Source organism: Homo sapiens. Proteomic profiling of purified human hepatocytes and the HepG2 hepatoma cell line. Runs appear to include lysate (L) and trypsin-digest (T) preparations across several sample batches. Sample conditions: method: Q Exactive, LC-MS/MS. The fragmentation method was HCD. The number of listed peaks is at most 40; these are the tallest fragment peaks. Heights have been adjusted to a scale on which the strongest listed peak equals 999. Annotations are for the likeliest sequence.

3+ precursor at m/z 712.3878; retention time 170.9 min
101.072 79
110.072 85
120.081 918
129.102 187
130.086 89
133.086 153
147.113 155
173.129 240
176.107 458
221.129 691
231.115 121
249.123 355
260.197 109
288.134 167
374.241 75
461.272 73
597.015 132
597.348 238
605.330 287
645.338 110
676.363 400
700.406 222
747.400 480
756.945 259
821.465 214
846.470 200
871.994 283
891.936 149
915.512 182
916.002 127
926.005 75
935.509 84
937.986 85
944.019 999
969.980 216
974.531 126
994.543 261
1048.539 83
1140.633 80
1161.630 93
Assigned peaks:
ion	m/z
y1	147.11
y2	260.20
y3	374.24
y4	461.27
y6	605.33
y7	676.36
y8	747.40
y9	846.47
y10	974.53
y14++	700.41
y15++	756.95
y16++	821.47
y17++	871.99
y18++	915.51
y19++	944.02
y20++	994.54
b2	249.12
b10	1048.54
b11	1161.63
y1-H2O	129.10
y1-NH3	130.09
y19-NH3++	935.51
b2-H2O	231.12
b3-H2O	288.13
a2	221.13
Q immonium	101.07
F immonium	120.08
Leading candidate: FTGSTEIGRVIQVAAGSSNLK
Conf.: 99%
Could also be: none
Theoretical neutral mass: 2134.1382 Da
Explained intensity: 77%
From protein: Aldehyde dehydrogenase, mitochondrial (ALDH2, P05091)
Residues: 260-280
Organism: Homo sapiens
Precursor neutral mass: 2134.142 Da
Order not shown by the fragments: G8-V10, G16-S17